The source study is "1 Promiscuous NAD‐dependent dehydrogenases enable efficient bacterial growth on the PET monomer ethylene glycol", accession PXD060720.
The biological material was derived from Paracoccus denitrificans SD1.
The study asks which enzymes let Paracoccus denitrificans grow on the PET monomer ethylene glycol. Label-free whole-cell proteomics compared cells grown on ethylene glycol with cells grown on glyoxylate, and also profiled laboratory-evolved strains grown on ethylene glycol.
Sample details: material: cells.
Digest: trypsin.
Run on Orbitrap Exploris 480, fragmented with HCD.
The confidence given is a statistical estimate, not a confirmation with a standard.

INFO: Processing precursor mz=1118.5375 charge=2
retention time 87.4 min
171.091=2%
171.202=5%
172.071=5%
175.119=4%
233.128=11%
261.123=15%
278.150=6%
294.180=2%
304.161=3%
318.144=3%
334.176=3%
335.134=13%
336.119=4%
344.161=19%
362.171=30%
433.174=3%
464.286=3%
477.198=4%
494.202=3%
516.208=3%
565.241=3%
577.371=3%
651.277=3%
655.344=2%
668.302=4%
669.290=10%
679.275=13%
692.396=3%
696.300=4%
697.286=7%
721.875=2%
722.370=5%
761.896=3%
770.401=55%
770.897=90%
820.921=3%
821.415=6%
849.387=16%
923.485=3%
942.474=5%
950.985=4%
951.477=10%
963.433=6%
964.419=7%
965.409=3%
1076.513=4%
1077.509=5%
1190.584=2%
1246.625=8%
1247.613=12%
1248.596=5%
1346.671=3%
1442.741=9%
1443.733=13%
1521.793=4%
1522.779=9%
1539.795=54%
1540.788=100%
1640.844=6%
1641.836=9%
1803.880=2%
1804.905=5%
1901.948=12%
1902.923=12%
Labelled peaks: y1 at 175.119, y2 at 304.161, y4 at 494.202, y5 at 565.241, y6 at 679.275, y8 at 849.387, y9 at 964.419, y10 at 1077.509, y11 at 1190.584, y12 at 1247.613, y13 at 1346.671, y14 at 1443.733, y14^2 at 722.370, y15 at 1540.788, y15^2 at 770.897, y16 at 1641.836, y16^2 at 821.415, y17 at 1804.905, y18 at 1901.948, y18^2 at 951.477, b2 at 172.071, b3 at 335.134, b6 at 696.300, y15-H2O at 1522.779, y15-H2O^2 at 761.896, y18-H2O^2 at 942.474, b15-H2O at 1539.795, a6 at 668.302, YP-CO internal at 233.128, YP internal at 261.123, PPV internal at 294.180, GYP internal at 318.144, PYT-H2O internal at 344.161, PYT internal at 362.171, PPVGL internal at 464.286, PPVGLI internal at 577.371, PYTPPV internal at 655.344
Proposed sequence: NGYPYTPPVGLIN[+0.9840]GLNASCER (0.90)
Neutral mass: 2235.060 Da